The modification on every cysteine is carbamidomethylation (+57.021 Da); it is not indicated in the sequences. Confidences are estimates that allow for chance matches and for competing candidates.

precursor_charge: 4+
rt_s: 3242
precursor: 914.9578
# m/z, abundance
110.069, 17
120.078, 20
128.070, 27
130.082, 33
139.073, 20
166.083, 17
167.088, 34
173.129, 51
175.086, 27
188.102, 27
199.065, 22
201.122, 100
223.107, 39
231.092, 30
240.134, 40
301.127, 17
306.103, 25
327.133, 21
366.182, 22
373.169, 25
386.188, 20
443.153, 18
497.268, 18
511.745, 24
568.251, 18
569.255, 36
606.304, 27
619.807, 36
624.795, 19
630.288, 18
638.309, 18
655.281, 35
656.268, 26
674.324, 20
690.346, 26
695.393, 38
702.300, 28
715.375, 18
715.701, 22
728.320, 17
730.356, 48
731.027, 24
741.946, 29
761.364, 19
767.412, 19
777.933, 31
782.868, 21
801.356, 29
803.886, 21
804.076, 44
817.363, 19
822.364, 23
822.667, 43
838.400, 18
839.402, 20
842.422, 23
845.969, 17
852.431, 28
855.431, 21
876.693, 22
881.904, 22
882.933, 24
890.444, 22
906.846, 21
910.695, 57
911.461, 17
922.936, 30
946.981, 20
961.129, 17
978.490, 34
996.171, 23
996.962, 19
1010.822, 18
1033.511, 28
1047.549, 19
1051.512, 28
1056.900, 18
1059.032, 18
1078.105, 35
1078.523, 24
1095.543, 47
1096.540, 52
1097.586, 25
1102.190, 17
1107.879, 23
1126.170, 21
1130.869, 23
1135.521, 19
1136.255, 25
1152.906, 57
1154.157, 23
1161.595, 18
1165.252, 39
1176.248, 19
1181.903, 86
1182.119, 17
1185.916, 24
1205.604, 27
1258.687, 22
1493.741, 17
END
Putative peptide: LSGDWNPLHIDPNFASLAGFDKPILHGLCTFGF
Posterior probability: 90%
PTMs: only the fixed ones; Calculated monoisotopic mass: 3655.7922 Da; Explained intensity: 34%; Species: Homo sapiens; Neutral mass: 3655.802 Da; Stretches of unproven order: G3-D4, N6-D11, P12-N13, A18-I24, L25-H26, G27-T30, G32-F33
Labelled peaks: immonium H (110.069) | immonium F (120.078) | a2 (173.129) | b2 (201.122) | y2 (223.107) | b3-H2O (240.134) | b4 (373.169) | b11++ (624.795) | b6-H2O (655.281) | b6-NH3 (656.268) | b13++ (730.356) | y7 (801.356) | b14++ (803.886) | b15++ (839.402) | b16++ (882.933) | y16++ (890.444) | p-NH3++++ (910.695) | y17++ (946.981) | y28+++ (1033.511) | y9 (1051.512) | y29+++ (1095.543) | b30+++ (1096.540) | y31+++ (1152.906) | y32+++ (1181.903)

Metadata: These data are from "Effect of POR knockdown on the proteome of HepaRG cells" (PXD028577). The sample comes from Homo sapiens. Experimental condition: strain: HepaRG; material: differentiated HepaRG cells. Proteins were cut into peptides with trypsin. Measured on 6550 iFunnel Q-TOF LC/MS.